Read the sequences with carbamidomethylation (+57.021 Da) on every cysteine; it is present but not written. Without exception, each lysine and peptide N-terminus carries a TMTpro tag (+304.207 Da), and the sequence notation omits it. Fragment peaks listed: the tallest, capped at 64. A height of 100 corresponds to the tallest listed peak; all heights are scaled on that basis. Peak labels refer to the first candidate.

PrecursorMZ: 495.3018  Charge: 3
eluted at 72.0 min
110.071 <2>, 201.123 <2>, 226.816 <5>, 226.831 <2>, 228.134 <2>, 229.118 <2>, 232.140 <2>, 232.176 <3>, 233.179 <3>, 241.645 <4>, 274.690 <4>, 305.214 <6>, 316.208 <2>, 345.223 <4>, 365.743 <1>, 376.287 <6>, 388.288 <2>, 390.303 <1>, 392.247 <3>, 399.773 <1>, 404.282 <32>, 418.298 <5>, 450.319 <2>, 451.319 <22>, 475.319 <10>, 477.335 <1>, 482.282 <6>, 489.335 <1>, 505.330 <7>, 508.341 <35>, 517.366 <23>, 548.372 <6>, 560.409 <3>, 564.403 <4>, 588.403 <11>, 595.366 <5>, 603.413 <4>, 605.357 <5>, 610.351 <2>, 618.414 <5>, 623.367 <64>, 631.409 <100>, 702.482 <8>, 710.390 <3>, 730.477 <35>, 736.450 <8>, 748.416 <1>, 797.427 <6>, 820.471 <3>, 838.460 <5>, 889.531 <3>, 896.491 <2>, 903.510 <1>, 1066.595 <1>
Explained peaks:
588.40 b3
475.32 b2
305.21 cleaved tag
797.43 y7
482.28 y4
595.37 y5
418.30 b1
241.65 y4^2
345.22 y3
889.53 b6
560.41 a3
710.39 y6
110.07 H immonium
896.49 y8
232.14 y2
1066.60 y10
390.30 a1
Proposed sequence: IGIVSDIHIGR, 90%
Mods: only the fixed ones
Elemental formula: C60[13C]7H115N17[15N]2O18
Calculated mass: 1482.8843 Da
Precursor mass error: -0.5 ppm
Protein match: Phosphoesterase (Bd3503, Q6MHN7)
Location: 52-62
Protein's organism: Bdellovibrio bacteriovorus
Residues whose order the peaks leave open: G10-R11

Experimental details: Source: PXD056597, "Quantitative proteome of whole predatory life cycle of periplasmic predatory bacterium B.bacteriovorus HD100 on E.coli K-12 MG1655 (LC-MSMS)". Sample source (organism): Bdellovibrio bacteriovorus HD100. The sample: strain: HD100 and K-12 MG1655; material: cell pellet; genotype: wild type; medium: Ca/HEPES buffer. The proteins had been digested by trypsin. Tandem mass spectra were obtained on Orbitrap Fusion Lumos.